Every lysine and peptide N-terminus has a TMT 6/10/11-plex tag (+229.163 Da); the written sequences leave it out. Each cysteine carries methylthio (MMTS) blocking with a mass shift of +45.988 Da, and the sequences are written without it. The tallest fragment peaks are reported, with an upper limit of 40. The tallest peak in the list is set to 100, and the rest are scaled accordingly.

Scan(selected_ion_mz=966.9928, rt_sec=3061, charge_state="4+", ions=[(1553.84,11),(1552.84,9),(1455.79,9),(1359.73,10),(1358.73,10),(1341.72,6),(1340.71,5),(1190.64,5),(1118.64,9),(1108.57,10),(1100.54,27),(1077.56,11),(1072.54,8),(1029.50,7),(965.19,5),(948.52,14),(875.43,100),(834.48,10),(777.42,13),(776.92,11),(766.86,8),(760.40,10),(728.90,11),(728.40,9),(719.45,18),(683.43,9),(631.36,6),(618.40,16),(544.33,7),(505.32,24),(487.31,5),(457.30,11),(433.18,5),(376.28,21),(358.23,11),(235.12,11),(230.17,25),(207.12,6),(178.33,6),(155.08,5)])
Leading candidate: GAVSSEDPGAPHES[Phospho]PVKEPPPALENDTLEK 99%
Mods: phosphorylation on S14 | Calculated mass: 3863.9439 Da | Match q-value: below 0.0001 | Source protein: Transforming, acidic coiled-coil containing protein 2 (Tacc2, E9Q8T1) | Residues: 1191-1220 | Order not fixed by the main ion series: G1-A2, P8-G9, P11-E18, P21-A22
Peak labels:
y1	376.28
y2	505.32
y3	618.40
y4	719.45
y5	834.48
y6	948.52
y7	1077.56
y8	1190.64
y10	1358.73
y11	1455.79
y11 2+	728.40
y12	1552.84
y12 2+	776.92
b2	358.23
b3	457.30
b4	544.33
b5	631.36
b6	760.40
b7	875.43
b9	1029.50
b10	1100.54
y2-H2O	487.31
y10-H2O	1340.71
y10-NH3	1341.72
b14-H3PO4 2+	766.86
a10	1072.54
PG internal	155.08
PH-CO internal	207.12
PH internal	235.12
PVKE internal	683.43
tag ion	230.17
y11 2+ 13C	728.90
y12 2+ 13C	777.42
y10 13C	1359.73
y12 13C	1553.84

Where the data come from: Organism(s): Mus musculus. Recorded for this sample: strain: C57BL/6J; material: quadriceps muscle; extract: TiO2 phosphopeptide enrichment (acetyl-lysine flow-through); sex: female; mixed groups: young, aged, aged + Corylin, pooled reference. Peptides were produced with trypsin as the protease. The measurements were made on Orbitrap Fusion Lumos.